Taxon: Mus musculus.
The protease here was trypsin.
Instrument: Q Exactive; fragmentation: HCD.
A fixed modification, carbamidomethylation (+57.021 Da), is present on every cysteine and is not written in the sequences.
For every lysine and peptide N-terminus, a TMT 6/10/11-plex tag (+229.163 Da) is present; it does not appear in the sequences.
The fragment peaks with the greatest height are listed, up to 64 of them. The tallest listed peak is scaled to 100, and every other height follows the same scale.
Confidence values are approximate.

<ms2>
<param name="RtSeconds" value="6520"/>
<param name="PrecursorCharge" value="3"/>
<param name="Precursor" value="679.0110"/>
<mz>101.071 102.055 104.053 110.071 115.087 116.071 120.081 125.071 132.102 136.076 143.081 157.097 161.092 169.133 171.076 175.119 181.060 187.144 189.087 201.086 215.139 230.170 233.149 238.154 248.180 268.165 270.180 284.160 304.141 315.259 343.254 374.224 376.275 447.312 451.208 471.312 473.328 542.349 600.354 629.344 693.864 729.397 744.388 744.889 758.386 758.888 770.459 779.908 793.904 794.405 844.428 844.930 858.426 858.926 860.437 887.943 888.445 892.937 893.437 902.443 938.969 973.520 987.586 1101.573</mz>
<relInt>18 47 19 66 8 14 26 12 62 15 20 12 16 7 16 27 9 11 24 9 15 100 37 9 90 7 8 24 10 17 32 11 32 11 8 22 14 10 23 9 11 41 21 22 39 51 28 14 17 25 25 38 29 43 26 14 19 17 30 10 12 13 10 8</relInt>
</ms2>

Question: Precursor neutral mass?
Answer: 2034.011 Da, from (m/z − 1.00728) × 3.

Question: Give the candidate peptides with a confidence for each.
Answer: LQEEMLQREEAESTL - very high, 99%

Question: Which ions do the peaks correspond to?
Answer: 101.071 is imm Q; 102.055 is imm E; 104.053 is imm M; 132.102 is y1; 215.139 is y2-H2O; 230.170 is cleaved tag; 233.149 is y2; 315.259 is a1; 343.254 is b1; 471.312 is b2; 600.354 is b3; 629.344 is b8²⁺; 693.864 is b9²⁺; 729.397 is b4; 758.386 is b10²⁺; 758.888 is b10²⁺ isotope; 793.904 is b11²⁺; 794.405 is b11²⁺ isotope; 858.426 is b12²⁺; 858.926 is b12²⁺ isotope; 860.437 is b5; 892.937 is b13-H2O²⁺; 893.437 is b13-H2O²⁺ isotope; 973.520 is b6; 1101.573 is b7

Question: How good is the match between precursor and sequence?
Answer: Against the calculated m/z of 679.0120, the error is -1.5 ppm.